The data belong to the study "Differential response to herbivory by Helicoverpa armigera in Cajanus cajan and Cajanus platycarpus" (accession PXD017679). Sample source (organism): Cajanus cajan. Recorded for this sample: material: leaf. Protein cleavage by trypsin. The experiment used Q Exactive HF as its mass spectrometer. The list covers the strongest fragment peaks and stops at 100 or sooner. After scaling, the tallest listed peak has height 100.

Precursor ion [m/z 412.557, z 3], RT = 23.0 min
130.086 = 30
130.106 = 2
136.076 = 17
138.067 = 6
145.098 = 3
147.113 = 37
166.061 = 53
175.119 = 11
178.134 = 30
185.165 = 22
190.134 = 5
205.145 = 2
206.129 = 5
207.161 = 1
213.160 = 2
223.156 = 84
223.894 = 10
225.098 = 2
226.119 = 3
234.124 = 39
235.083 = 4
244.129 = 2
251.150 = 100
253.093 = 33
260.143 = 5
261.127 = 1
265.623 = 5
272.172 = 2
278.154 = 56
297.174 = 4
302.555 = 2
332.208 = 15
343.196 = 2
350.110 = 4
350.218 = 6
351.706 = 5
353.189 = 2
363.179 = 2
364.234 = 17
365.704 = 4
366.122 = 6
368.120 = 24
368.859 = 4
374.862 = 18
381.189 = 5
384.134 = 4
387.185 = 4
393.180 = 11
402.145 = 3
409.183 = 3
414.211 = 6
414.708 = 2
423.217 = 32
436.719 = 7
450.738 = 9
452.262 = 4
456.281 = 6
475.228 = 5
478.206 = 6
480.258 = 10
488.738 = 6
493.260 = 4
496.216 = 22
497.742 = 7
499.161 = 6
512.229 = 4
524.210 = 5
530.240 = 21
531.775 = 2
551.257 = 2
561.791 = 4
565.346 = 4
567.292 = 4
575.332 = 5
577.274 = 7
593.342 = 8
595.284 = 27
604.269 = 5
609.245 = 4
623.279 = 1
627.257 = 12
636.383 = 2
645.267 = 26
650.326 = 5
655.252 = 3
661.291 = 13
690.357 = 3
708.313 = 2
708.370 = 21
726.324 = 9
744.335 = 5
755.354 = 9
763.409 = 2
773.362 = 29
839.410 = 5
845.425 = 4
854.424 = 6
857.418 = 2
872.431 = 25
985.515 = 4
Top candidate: IHIVKDHDMK (confidence 0.99)
Elemental formula: C54H90N16O15S
Monoisotopic mass: 1234.6492 Da
Bonds covered: 9 of 9
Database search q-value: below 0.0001
Neutral mass: 1234.649 Da
Order not fixed by the main ion series: none
Ion assignments: b2 = 251.150; a2 = 223.156; y2 = 278.154; y1 = 147.113; int DH = 253.093; y1-NH3 = 130.086; y6 = 773.362; y5 = 645.267; y7 = 872.431; int DHD = 368.120; int IV-CO = 185.165; int KDHD = 496.216; y4 = 530.240; y9³⁺ = 374.862; b3 = 364.234; y5-H2O = 627.257; y3 = 393.180; int VKDH = 480.258; y6-H2O = 755.354; y7²⁺ = 436.719; int DHDM = 499.161; int IVKD = 456.281; y7-H2O = 854.424; int HIV = 350.218; y2-H2O = 260.143; int KDH = 381.189; y4²⁺ = 265.623; int HDM = 384.134; y4-H2O = 512.229; y9²⁺ = 561.791; y6²⁺ = 387.185; y8²⁺ = 493.260; y8 = 985.515; int IV = 213.160; int VKD = 343.196; int KD = 244.129; int DH-CO = 225.098; y2-NH3 = 261.127